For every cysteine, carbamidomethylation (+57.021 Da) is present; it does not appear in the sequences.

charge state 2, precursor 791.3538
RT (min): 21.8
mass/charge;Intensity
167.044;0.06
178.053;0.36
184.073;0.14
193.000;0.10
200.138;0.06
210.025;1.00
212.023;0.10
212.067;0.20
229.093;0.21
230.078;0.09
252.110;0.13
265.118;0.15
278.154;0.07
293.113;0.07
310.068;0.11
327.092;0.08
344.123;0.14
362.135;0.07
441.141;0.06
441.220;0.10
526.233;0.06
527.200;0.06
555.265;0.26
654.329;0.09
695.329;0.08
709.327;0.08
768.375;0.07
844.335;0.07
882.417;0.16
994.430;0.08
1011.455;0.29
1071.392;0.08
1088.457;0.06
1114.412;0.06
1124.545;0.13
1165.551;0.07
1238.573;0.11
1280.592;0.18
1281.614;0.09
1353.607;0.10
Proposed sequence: NNDNLENNVNYMK, probability 0.99
Elemental formula: C64H100N20O25S
Monoisotopic mass: 1580.6889 Da
Error: +2.6 ppm
Intensity explained: 39%
Bond coverage: 10 of 12
Neutral mass: 1580.693 Da
Identified fragments: 278.154: y2, 441.220: y3, 555.265: y4, 654.329: y5, 768.375: y6, 882.417: y7, 1011.455: y8, 1124.545: y9, 1238.573: y10, 1353.607: y11, 229.093: b2, 344.123: b3, 994.430: y8-NH3, 212.067: b2-NH3, 327.092: b3-NH3, 441.141: b4-NH3

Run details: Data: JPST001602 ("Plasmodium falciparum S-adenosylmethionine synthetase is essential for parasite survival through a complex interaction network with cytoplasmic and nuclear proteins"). The sample: organism: Plasmodium falciparum; strain: NF54; extract: streptavidin pull-down of biotinylated proteins; method: nanoLC-MS/MS Orbitrap Exploris 480 DDA positive mode. The protease used was trypsin. Fragmentation by HCD.